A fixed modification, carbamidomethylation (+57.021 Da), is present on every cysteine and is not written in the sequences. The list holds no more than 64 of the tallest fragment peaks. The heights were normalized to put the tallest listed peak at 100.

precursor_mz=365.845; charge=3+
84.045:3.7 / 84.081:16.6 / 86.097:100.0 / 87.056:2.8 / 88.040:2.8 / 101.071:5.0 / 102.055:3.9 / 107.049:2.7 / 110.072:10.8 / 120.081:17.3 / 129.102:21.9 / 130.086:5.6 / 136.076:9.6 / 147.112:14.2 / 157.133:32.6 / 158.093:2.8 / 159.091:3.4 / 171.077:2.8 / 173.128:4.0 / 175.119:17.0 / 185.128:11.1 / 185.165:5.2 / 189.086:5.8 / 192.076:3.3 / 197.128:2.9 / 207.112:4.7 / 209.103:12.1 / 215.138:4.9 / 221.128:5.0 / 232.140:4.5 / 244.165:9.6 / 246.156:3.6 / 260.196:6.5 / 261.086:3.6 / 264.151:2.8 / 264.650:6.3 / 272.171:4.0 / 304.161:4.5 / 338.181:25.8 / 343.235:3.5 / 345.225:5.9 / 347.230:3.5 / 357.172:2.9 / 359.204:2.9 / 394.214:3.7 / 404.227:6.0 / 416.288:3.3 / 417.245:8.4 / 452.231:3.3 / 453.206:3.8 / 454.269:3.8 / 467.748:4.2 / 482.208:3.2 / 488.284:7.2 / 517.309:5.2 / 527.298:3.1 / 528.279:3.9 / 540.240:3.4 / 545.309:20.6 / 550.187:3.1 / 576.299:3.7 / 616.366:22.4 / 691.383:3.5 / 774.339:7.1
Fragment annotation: 175.119 is y1 +R, 338.181 is y2 +Y, 453.206 is y3 +D, 540.240 is y4 +S, 774.339 is y6 +SF, 185.128 is b2 +LA, 158.093 is y1-NH3, 157.133 is a2, 209.103 is internal AH, 86.097 is Imm-L/I, 88.040 is Imm-D, 110.072 is Imm-H, 120.081 is Imm-F, 136.076 is Imm-Y
Candidate: LAHSFSDYR - secure
Mods: none
Molecular formula: C49H70N14O15
Monoisotopic mass: 1094.5145 Da
Intensity explained: 47%

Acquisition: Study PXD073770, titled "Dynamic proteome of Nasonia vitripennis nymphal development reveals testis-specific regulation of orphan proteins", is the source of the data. Sample species: Nasonia vitripennis. The enzyme used for digestion was trypsin. Instrument = Q Exactive HF.